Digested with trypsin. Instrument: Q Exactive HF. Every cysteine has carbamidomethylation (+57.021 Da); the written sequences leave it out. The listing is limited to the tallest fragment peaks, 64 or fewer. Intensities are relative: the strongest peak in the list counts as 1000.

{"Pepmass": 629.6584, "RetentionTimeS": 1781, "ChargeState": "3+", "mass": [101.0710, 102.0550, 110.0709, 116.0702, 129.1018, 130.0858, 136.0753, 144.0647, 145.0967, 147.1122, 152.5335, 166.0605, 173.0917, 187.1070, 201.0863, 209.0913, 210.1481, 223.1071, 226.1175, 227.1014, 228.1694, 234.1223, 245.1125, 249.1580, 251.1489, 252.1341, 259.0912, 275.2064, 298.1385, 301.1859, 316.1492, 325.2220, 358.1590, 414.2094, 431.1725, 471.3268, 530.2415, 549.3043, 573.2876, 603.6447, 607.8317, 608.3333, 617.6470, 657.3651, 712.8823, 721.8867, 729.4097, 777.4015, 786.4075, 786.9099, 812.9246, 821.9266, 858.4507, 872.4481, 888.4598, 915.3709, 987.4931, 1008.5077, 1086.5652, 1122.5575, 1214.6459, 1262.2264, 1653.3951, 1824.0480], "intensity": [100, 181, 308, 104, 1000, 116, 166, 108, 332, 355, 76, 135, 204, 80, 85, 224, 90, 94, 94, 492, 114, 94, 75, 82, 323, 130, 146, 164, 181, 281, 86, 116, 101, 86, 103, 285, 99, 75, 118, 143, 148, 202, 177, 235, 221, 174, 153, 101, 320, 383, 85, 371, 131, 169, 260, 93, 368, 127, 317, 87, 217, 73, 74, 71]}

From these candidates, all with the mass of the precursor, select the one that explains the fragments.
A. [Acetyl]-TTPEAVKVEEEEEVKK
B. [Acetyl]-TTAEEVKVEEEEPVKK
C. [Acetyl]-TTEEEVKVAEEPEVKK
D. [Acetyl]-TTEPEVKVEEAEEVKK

The answer is [Acetyl]-TTAEEVKVEEEEPVKK, option B.

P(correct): 99%
Fragment matches:
imm. E: 102.0550
a1: 116.0702
y1-H2O: 129.1018
y1-NH3: 130.0858
b1: 144.0647
internal TA-CO: 145.0967
y1: 147.1122
internal TA: 173.0917
internal AE: 201.0863
b2-H2O: 227.1014
internal VK: 228.1694
b2: 245.1125
internal EE: 259.0912
y2: 275.2064
b3-H2O: 298.1385
b3: 316.1492
internal PVK: 325.2220
internal EEV: 358.1590
internal TAEE: 431.1725
y4: 471.3268
y10++: 607.8317
y10++ isotope: 608.3333
y11++: 657.3651
y12-H2O++: 712.8823
y12++: 721.8867
y6: 729.4097
y13-H2O++: 777.4015
y13++: 786.4075
y13++ isotope: 786.9099
y14-H2O++: 812.9246
y14++: 821.9266
y7: 858.4507
y15++: 872.4481
y8: 987.4931
y9: 1086.5652
y10: 1214.6459